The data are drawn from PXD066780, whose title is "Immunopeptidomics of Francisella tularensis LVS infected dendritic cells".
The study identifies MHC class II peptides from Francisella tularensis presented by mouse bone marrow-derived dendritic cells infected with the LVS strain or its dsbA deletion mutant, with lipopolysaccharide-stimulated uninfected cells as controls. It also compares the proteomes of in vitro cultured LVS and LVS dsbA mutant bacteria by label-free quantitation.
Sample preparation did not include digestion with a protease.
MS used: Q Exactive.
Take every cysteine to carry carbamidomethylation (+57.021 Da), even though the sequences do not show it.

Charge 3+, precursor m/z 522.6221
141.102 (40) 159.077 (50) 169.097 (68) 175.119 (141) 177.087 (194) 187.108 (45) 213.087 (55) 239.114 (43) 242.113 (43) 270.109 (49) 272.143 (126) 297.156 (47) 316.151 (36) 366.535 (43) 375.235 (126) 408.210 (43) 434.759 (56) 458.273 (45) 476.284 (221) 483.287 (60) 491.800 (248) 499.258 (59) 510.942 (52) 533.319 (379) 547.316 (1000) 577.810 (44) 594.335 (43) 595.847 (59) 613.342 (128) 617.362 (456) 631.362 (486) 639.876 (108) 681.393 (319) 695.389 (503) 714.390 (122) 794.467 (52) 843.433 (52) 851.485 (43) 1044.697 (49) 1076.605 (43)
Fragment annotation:
mz,ion
177.087,y2+ +TG
434.759,b8++
483.287,b9++ +P
547.316,b10++ +Q
595.847,b11++ +P
631.362,b12++ +A
695.389,b13++ +Q
159.077,y2-H2O+
794.467,b7-NH3+
851.485,b8-NH3+
1076.605,b10-NH3+
141.102,internal PA-CO
169.097,internal PA
297.156,internal QPA
Sequences that fit:
#1 TNLRRVAGPQPAQTG | good, 90%
PTMs: none
Theoretical neutral mass: 1564.8434 Da
Error: +0.7 ppm
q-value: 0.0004
Precursor neutral mass: 1564.844 Da
Order taken from the database: T1-G8, T14-G15